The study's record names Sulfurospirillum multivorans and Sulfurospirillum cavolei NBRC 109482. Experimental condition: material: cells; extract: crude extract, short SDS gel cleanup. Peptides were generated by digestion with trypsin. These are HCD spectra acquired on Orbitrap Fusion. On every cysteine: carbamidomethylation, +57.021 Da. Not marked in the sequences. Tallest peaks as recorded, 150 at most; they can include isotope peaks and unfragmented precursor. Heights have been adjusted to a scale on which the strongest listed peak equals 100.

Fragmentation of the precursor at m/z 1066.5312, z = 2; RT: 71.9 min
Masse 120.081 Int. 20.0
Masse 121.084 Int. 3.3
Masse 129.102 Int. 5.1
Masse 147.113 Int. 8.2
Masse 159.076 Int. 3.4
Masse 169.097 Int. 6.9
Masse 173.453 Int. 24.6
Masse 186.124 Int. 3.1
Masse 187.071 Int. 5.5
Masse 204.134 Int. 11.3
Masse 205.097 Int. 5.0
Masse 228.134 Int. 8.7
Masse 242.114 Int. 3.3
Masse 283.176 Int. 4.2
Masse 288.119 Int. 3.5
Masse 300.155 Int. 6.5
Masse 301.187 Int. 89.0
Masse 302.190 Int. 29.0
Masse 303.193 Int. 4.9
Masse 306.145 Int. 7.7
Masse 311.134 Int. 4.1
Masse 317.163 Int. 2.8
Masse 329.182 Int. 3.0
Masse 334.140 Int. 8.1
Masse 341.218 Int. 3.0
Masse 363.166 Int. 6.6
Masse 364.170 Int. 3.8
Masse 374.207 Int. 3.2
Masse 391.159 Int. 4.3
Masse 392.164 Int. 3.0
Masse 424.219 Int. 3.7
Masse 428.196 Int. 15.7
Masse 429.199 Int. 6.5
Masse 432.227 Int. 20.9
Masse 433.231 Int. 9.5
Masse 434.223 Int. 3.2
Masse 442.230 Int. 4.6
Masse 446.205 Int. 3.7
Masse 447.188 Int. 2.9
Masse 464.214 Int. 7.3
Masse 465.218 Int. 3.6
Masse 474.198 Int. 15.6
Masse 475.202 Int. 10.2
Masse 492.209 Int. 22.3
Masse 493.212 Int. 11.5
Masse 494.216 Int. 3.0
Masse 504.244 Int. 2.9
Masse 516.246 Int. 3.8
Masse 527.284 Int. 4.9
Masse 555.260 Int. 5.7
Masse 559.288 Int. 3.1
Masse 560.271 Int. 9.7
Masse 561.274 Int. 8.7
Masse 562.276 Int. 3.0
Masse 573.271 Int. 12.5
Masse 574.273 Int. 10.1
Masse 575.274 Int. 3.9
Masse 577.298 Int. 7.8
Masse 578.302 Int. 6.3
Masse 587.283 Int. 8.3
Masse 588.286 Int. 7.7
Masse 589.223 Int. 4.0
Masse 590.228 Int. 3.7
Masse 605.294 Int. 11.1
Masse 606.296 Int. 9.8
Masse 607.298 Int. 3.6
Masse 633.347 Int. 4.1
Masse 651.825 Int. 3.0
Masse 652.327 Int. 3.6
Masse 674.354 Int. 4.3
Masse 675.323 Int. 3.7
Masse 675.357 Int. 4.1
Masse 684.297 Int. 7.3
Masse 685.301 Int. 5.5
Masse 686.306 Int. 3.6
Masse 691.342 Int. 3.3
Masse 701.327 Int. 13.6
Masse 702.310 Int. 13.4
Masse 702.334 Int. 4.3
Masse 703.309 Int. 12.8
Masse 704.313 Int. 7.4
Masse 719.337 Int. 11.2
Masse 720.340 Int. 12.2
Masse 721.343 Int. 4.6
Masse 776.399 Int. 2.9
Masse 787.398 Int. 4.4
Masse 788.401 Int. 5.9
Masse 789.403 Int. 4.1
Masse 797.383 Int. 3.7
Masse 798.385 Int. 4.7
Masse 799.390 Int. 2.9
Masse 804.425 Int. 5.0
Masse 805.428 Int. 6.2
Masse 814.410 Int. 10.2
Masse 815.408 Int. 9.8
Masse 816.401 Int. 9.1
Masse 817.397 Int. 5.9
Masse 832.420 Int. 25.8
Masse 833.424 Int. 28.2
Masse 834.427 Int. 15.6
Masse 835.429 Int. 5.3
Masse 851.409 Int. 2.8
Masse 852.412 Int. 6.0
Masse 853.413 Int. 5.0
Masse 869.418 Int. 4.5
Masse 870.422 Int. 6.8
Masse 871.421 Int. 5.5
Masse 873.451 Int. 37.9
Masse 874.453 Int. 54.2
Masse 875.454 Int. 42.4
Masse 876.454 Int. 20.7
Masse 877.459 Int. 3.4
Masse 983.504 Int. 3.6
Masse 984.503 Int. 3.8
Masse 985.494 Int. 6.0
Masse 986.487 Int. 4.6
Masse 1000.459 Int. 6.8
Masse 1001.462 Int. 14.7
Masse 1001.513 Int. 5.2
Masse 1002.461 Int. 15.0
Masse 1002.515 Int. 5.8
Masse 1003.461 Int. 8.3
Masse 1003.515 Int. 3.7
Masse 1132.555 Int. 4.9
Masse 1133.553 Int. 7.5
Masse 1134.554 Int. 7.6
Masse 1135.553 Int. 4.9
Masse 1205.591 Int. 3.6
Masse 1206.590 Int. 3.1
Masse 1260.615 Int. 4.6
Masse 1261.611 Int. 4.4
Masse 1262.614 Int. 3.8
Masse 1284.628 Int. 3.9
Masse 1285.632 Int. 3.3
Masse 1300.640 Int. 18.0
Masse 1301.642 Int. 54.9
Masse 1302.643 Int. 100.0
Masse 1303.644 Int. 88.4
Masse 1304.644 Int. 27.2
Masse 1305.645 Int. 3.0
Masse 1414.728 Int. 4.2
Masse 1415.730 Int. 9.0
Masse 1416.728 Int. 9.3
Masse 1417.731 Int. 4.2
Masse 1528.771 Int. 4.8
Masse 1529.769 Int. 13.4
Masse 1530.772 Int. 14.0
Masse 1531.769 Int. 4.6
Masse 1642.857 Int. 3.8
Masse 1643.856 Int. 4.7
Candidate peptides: {"TGFGEINLPAMQPGSSIMPGK": "99%"}
Modified residues: none; Precursor error: +1.7 ppm; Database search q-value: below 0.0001; Order taken from the database: T1-G2, P9-A10, G14-I17
Interpreted peaks:
m/z 147.113: y1 +K
m/z 204.134: y2 +G
m/z 301.187: y3 +P
m/z 432.227: y4 +M
m/z 776.399: y8
m/z 873.451: y9 +P
m/z 1001.513: y10 +Q
m/z 1132.555: y11 +M
m/z 1300.640: y13 +PA
m/z 159.076: b2 +TG
m/z 306.145: b3 +F
m/z 363.166: b4 +G
m/z 492.209: b5 +E
m/z 605.294: b6 +I
m/z 719.337: b7 +N
m/z 832.420: b8 +L
m/z 129.102: y1-H2O
m/z 186.124: y2-H2O
m/z 283.176: y3-H2O
m/z 983.504: y10-H2O
m/z 474.198: b5-H2O
m/z 587.283: b6-H2O
m/z 701.327: b7-H2O
m/z 702.310: b7-NH3
m/z 814.410: b8-H2O
m/z 464.214: a5
m/z 577.298: a6
m/z 691.342: a7
m/z 804.425: a8
m/z 242.114: internal PGS
m/z 300.155: internal GEI
m/z 334.140: internal FGE
m/z 341.218: internal INL
m/z 391.159: internal GFGE
m/z 428.196: internal PAMQ
m/z 442.230: internal PGSSI
m/z 573.271: internal PGSSIM
m/z 120.081: immonium F
m/z 121.084: immonium F M+1
m/z 302.190: y3 M+1
m/z 303.193: y3 M+2
m/z 429.199: internal PAMQ M+1
m/z 433.231: y4 M+1
m/z 465.218: a5 M+1
m/z 475.202: b5-H2O M+1
m/z 493.212: b5 M+1
m/z 494.216: b5 M+2
m/z 702.334: b7-H2O M+1
m/z 815.408: b8-H2O M+1
m/z 984.503: y10-H2O M+1
m/z 1002.515: y10 M+1
m/z 1003.515: y10 M+2